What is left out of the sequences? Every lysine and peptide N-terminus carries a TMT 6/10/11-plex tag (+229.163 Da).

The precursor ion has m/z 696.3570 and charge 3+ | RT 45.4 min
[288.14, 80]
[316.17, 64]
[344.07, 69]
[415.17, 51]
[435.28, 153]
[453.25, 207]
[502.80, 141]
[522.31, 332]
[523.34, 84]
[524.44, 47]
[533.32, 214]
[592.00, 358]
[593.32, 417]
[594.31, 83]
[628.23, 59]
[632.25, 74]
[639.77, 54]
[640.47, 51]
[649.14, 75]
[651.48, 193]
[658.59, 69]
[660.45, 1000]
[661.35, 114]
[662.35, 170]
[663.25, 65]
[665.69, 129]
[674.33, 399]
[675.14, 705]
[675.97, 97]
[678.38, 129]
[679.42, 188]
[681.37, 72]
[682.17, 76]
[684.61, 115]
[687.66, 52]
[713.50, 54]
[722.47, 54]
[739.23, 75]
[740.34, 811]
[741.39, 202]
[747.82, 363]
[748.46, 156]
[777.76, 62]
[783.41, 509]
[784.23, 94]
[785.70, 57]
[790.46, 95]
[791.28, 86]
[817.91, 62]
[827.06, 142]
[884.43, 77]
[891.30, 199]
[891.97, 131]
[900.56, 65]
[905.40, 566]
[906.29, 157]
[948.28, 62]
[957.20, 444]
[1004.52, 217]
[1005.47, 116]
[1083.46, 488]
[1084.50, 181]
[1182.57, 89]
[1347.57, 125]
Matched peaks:
ion	m/z
y2	288.14
y3	435.28
y4	522.31
y5	593.32
y6	740.34
y9	1083.46
y10	1182.57
y10^2	592.00
y12^2	713.50
y13^2	777.76
b3	533.32
b4	662.35
b5	790.46
b6	905.40
b6^2	453.25
b7	1004.52
b7^2	502.80
b10	1347.57
b10^2	674.33
b11^2	747.82
b12^2	783.41
b13^2	827.06
b14^2	900.56
b15^2	957.20
y6-H2O	722.47
y11-H2O^2	640.47
b13-H2O^2	817.91
y4+i	523.34
y5+i	594.31
b4+i	663.25
y6+i	741.39
b6+i	906.29
b7+i	1005.47
y9+i	1084.50
Best hit: FGVEQDVD(-h2o)M(ox)VFASFIR
P(correct): 0.90
Molecular formula: C93[13C]4H144N21[15N]O27S
Matched intensity: 63%
Organism: Homo sapiens
Neutral mass: 2086.049 Da

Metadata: The sample analysed here came from Homo sapiens. Proteins were digested with trypsin. Measured on Orbitrap Fusion Lumos (CID). Expect fragment mass errors of up to 0.5 m/z.